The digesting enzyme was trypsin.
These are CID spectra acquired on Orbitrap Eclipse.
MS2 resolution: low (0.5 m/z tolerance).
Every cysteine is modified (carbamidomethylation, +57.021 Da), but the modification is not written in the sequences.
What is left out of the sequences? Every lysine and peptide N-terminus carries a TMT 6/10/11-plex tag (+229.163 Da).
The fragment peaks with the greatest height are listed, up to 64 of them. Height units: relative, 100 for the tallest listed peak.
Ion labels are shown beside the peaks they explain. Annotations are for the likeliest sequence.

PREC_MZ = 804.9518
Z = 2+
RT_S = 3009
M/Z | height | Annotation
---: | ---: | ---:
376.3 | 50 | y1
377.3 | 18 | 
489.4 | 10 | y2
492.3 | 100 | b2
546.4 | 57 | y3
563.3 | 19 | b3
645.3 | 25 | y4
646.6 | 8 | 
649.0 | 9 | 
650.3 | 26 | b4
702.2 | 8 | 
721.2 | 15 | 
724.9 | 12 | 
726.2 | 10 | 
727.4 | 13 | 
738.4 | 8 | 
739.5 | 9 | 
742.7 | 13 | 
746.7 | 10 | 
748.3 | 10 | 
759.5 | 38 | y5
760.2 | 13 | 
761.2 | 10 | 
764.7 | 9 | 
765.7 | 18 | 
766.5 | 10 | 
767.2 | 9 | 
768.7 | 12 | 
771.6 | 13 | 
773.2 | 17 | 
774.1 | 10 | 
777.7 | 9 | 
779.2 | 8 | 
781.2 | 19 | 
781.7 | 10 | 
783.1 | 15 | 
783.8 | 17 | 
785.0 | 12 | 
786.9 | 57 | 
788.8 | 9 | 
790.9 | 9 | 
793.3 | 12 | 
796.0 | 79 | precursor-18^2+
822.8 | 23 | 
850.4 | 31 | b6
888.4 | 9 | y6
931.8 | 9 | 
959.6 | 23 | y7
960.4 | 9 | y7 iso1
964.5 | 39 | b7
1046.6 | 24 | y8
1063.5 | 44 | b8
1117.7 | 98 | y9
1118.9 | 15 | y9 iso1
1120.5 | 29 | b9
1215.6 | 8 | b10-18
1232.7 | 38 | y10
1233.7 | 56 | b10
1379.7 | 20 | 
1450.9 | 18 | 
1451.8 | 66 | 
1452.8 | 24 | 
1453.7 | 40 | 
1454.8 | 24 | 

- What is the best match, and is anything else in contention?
  #1 FDASAENVGIK (99%)

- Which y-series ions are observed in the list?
  y1, y2, y3, y4, y5, y6, y7, y8, y9 and y10.